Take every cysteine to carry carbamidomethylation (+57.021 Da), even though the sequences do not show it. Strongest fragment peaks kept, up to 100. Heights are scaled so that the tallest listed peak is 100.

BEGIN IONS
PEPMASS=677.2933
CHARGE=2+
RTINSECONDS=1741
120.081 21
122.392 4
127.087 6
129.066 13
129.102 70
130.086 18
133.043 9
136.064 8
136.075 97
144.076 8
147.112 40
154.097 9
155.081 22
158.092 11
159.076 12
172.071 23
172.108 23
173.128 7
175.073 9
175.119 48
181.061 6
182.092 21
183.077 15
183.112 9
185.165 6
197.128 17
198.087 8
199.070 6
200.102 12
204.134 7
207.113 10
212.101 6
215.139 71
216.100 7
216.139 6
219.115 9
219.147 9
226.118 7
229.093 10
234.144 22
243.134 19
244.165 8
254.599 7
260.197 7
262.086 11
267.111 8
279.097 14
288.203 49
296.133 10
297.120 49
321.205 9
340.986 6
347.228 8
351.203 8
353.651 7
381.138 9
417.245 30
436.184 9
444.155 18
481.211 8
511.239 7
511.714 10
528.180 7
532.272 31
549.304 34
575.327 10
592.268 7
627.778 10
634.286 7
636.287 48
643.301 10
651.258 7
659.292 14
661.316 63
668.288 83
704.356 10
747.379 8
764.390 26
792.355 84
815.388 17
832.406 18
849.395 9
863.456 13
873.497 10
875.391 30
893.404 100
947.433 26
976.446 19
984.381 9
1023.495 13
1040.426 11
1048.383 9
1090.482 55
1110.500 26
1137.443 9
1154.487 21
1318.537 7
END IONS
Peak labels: 175.119 y1 +R; 288.203 y2 +L; 417.245 y3 +E; 532.272 y4 +D; 661.316 y5 +E; 792.355 y6 +M; 893.404 y7 +T; 1154.487 y9 +NM[+15.9949]; 200.102 b2 +QA; 158.092 y1-NH3; 643.301 y5-H2O; 875.391 y7-H2O; 976.446 y8-CH4SO; 511.714 y8-H2O^2; 1090.482 y9-CH4SO; 182.092 b2-H2O; 183.077 b2-NH3; 296.133 b3-H2O; 297.120 b3-NH3; 444.155 b4-NH3; 172.108 a2; 668.288 precursor-H2O^2
First choice: QANM[+15.9949]TMEDELR
Confidence: very high, 99%
Modified residues: oxidation on M4
Elemental formula: C52H88N16O22S2
Monoisotopic mass: 1352.5701 Da
Precursor mass error: +1.5 ppm
Bonds covered: 8 of 10
Neutral mass: 1352.572 Da

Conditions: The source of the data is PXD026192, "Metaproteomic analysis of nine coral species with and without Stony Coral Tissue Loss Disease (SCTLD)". Sample conditions: organism: Meandrina meandrites; material: coral nubbin (tissue with skeleton). Digestion was done with trypsin. The instrument used was Orbitrap Fusion Lumos.